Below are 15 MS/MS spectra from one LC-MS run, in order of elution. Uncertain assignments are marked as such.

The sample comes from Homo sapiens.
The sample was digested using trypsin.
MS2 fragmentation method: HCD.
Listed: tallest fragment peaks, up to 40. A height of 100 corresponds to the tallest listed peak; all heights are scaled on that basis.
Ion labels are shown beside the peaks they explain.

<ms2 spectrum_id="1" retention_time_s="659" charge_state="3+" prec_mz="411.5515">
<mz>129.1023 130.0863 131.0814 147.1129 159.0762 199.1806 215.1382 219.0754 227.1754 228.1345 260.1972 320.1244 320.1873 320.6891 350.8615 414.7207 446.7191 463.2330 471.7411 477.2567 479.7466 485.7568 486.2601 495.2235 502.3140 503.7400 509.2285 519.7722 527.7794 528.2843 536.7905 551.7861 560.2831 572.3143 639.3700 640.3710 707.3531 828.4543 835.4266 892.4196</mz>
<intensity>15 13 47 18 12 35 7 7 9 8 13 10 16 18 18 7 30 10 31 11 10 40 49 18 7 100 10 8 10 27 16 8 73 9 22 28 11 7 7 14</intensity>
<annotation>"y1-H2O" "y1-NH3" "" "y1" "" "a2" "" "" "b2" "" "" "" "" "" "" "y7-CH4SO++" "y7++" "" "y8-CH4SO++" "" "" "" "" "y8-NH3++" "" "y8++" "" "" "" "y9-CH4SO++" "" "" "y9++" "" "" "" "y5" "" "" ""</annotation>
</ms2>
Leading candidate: ILNGQEQRM[+15.9949]K [0.99]
Modified residues: oxidation on M9 | Intensity explained: 48% | Backbone bonds with an ion: 5 of 9

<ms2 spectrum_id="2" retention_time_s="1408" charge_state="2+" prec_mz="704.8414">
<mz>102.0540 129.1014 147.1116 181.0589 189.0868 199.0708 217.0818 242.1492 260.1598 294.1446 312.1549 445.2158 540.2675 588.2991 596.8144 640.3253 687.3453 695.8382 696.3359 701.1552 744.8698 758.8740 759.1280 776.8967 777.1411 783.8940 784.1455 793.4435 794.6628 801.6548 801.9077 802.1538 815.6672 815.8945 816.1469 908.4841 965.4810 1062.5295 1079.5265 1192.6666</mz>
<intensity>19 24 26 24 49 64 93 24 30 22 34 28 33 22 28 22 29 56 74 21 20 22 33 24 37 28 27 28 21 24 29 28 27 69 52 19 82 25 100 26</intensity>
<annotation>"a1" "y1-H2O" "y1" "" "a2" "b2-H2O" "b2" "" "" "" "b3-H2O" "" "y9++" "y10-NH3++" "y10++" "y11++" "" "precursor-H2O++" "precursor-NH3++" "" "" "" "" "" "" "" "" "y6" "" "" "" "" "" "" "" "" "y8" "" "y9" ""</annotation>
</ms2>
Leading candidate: [+42.0106]-SSLNGDNFRTQK [0.99]
Modified residues: acetylation on the N-terminus | Intensity explained: 52% | Backbone bonds with an ion: 6 of 11

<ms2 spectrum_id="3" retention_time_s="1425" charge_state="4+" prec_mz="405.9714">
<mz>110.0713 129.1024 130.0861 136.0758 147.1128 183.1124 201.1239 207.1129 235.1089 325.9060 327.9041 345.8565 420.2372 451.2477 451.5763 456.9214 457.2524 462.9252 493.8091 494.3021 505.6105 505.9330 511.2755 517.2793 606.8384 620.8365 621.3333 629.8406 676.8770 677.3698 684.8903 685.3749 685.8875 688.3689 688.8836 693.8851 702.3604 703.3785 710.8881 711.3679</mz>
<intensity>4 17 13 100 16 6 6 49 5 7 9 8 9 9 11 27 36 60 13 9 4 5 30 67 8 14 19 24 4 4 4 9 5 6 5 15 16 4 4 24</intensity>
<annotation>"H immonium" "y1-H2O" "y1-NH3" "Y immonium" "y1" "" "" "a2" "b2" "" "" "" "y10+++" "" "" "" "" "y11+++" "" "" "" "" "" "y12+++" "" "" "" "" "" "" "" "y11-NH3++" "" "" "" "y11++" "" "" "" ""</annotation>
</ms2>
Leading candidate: AYQDRLAYLRSHK [0.90]
Modified residues: none | Intensity explained: 53% | Backbone bonds with an ion: 4 of 12

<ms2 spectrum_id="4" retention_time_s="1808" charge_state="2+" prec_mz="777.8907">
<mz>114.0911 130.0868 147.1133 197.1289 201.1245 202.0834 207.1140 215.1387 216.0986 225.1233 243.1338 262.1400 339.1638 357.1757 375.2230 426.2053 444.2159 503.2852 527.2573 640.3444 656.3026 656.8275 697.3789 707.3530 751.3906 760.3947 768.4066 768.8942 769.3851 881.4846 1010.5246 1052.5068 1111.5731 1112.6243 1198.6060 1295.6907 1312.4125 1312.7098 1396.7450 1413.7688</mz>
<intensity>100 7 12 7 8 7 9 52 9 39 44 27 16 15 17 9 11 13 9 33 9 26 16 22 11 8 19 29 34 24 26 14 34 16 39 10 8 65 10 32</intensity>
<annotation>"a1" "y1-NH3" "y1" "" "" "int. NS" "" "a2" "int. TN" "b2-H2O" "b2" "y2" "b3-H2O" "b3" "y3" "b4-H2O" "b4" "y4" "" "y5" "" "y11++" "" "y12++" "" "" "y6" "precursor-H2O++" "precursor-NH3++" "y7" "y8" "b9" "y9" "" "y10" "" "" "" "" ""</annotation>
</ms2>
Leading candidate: [+42.0106]-VTNSTELQHQLDK [0.99]
Modified residues: acetylation on the N-terminus | Intensity explained: 76% | Backbone bonds with an ion: 12 of 12

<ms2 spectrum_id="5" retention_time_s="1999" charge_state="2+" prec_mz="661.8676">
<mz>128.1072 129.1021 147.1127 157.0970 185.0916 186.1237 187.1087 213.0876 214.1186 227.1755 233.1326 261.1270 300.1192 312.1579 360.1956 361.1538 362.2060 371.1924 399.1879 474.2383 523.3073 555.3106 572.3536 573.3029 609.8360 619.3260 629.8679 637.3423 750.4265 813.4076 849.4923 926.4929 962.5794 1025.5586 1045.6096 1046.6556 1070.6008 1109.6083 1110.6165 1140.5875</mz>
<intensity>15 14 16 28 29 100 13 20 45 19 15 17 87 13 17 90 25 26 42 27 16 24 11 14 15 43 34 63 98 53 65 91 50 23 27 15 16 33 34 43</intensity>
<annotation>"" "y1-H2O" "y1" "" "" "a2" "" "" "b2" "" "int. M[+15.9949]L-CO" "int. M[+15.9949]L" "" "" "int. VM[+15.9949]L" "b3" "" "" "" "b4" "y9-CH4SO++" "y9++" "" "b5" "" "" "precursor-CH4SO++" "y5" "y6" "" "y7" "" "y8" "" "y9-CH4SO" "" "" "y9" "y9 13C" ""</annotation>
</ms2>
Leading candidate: NVM[+15.9949]LVLGYNRK [0.99]
Modified residues: oxidation on M3 | Intensity explained: 56% | Backbone bonds with an ion: 6 of 10

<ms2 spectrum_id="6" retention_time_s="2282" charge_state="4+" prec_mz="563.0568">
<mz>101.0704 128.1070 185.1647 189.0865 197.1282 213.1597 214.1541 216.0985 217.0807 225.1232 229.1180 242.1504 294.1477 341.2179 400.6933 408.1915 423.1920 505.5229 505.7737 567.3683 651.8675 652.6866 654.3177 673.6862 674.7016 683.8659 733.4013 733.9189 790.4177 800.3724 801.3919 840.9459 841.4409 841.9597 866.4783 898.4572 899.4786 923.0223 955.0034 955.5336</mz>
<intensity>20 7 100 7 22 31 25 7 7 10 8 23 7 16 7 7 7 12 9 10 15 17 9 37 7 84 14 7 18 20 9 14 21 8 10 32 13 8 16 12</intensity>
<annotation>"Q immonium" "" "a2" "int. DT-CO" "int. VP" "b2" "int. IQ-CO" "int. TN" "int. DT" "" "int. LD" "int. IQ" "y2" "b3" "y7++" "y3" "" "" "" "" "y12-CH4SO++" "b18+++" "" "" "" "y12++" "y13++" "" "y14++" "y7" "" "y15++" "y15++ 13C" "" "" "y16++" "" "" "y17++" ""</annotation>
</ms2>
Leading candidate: VIQLDTNVPVRLTPTGHNM[+15.9949]K [0.99]
Modified residues: oxidation on M19 | Intensity explained: 76% | Backbone bonds with an ion: 10 of 19

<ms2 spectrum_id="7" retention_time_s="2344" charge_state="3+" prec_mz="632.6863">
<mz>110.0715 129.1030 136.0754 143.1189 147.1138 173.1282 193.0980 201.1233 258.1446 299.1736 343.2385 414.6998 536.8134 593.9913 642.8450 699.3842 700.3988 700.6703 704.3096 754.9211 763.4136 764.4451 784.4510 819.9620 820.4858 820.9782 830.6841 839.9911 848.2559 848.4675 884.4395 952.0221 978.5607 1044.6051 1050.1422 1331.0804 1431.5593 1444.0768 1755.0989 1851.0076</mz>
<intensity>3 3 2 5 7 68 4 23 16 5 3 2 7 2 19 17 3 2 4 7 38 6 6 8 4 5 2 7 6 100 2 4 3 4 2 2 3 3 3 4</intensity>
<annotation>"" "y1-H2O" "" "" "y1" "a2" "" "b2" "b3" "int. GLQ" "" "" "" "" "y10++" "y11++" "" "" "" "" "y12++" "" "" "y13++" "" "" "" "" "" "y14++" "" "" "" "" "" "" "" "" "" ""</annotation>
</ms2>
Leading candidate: SLGLQLPDGQRREWIK [0.90]
Modified residues: none | Intensity explained: 73% | Backbone bonds with an ion: 6 of 15

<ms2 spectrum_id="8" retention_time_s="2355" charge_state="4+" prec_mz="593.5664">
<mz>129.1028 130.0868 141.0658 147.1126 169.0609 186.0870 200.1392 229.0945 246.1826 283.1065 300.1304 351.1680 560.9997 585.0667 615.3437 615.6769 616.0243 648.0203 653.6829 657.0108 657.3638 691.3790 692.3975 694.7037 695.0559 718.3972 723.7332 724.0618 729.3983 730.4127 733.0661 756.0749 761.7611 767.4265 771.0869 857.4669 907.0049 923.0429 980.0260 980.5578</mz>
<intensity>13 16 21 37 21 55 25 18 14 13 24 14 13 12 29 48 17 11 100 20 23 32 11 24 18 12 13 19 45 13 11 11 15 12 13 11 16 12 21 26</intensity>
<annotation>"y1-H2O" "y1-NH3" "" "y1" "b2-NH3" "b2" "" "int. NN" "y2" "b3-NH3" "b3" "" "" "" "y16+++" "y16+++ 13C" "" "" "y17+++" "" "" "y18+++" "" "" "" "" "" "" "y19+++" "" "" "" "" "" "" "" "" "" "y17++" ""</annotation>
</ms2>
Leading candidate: ANNIDYTVHSVRRALENTAVK [0.90]
Modified residues: none | Intensity explained: 56% | Backbone bonds with an ion: 6 of 20

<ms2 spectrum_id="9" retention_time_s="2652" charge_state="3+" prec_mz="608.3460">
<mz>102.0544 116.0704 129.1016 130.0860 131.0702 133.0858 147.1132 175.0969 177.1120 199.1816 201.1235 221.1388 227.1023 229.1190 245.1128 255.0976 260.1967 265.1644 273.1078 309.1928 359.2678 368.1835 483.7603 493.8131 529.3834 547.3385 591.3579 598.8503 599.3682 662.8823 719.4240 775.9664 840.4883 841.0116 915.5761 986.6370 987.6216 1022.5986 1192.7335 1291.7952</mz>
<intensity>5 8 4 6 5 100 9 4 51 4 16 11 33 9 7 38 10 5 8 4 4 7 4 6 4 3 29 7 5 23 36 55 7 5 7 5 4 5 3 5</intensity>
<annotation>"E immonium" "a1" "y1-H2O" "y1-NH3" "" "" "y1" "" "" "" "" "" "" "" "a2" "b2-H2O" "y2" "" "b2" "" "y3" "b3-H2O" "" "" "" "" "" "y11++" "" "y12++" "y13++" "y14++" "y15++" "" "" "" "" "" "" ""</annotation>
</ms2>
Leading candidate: [+42.0106]-TELLQRPGIEDVAVLK [0.99]
Modified residues: acetylation on the N-terminus | Intensity explained: 42% | Backbone bonds with an ion: 8 of 15

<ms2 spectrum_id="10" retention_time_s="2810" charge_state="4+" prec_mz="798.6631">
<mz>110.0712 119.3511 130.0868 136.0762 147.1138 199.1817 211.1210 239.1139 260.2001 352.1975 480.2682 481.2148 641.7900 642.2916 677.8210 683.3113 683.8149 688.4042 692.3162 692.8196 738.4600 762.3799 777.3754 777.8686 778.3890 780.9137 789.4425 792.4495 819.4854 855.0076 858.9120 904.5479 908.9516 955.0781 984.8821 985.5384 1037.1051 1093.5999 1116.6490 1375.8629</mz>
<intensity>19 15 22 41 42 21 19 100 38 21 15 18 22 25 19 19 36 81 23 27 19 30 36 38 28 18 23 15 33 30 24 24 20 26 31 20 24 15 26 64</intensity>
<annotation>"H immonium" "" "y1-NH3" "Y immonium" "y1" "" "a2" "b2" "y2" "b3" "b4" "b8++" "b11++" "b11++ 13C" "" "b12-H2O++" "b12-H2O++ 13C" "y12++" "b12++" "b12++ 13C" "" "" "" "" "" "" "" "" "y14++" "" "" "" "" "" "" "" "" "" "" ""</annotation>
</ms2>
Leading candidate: THIQDNHDGTYTVAYVPDVTGRYTILIK picked at isotope +1 [0.60]

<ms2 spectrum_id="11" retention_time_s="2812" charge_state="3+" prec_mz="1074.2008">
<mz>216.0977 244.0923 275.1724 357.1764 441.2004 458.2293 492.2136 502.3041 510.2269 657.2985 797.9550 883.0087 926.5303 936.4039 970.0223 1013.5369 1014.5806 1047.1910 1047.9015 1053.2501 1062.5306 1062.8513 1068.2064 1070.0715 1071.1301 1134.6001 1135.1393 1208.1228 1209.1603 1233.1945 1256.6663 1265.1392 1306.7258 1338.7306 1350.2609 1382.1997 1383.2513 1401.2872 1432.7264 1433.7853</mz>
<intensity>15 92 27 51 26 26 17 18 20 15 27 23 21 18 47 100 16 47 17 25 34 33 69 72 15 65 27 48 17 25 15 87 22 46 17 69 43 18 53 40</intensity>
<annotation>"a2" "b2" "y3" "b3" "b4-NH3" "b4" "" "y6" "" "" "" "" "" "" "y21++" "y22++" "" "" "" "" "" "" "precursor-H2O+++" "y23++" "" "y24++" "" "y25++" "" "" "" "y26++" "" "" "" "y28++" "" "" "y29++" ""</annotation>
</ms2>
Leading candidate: QDLTSFNM[+15.9949]ELSSSGISADLSRGHAVVGAVGAK [0.90]
Modified residues: oxidation on M8 | Intensity explained: 59% | Backbone bonds with an ion: 11 of 31

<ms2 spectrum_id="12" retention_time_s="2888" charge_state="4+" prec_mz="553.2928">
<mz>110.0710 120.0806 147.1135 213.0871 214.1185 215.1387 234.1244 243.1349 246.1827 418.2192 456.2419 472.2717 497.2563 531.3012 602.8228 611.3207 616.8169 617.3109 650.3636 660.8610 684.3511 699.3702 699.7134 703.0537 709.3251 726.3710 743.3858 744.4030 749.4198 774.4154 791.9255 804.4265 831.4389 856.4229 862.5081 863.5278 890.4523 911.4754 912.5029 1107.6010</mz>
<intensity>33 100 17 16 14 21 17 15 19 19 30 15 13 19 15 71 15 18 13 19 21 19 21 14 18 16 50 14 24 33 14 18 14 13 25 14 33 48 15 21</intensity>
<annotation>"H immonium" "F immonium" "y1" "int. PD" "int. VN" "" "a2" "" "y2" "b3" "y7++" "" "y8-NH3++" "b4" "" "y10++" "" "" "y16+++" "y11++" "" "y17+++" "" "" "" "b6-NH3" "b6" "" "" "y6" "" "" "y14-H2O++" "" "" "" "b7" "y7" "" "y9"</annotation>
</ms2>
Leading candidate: NFRLPDFVNPVHYDLHVK [0.99]
Modified residues: none | Intensity explained: 67% | Backbone bonds with an ion: 12 of 17

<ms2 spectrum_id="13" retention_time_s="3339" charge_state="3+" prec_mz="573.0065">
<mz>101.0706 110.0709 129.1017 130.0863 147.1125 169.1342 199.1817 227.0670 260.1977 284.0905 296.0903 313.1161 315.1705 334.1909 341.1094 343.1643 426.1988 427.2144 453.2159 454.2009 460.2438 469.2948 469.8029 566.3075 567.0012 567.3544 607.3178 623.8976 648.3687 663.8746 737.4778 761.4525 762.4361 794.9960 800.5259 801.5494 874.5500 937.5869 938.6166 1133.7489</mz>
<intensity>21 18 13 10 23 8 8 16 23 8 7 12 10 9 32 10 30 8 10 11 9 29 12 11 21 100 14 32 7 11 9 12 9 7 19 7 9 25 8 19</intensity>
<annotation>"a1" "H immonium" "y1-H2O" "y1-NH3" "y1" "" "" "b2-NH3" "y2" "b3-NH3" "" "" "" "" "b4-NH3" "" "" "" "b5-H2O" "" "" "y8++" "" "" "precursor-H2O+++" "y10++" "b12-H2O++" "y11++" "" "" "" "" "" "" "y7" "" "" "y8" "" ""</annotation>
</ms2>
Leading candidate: QN[+0.9840]GGLIPVHSLNLLLK [0.90]
Modified residues: deamidation on N2 | Intensity explained: 63% | Backbone bonds with an ion: 6 of 15

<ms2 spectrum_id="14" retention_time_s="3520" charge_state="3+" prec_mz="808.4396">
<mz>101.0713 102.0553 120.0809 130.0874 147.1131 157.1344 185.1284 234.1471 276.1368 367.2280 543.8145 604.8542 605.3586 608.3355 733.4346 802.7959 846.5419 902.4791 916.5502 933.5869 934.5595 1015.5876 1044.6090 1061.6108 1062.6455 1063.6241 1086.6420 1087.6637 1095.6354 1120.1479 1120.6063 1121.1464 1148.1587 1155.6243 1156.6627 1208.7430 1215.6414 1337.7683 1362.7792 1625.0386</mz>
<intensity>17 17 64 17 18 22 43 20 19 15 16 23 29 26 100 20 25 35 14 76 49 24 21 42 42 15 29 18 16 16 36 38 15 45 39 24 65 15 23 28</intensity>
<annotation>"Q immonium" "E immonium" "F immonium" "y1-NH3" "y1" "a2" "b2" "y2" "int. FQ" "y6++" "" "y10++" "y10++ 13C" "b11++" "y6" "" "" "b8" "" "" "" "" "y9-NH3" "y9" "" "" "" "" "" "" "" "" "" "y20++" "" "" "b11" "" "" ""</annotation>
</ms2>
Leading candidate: IADEGRLFLAEFQSIPRVFSK [0.90]
Modified residues: none | Intensity explained: 53% | Backbone bonds with an ion: 8 of 20

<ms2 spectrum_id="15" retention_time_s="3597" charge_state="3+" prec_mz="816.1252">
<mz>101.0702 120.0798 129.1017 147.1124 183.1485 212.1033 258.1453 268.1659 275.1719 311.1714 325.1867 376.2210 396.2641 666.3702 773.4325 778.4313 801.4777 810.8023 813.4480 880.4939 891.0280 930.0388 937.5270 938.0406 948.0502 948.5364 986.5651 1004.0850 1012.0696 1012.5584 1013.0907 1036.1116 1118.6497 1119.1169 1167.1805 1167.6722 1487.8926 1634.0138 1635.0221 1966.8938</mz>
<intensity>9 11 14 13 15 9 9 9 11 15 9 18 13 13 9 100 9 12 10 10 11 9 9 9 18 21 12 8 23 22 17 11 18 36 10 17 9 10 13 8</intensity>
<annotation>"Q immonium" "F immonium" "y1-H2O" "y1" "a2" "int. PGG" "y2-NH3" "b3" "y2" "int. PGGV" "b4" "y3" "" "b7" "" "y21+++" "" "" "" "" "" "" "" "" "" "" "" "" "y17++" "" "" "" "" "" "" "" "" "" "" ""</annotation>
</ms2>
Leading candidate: LPGGVQNFPQFSALRFLVVTQK [0.90]
Modified residues: none | Intensity explained: 45% | Backbone bonds with an ion: 8 of 21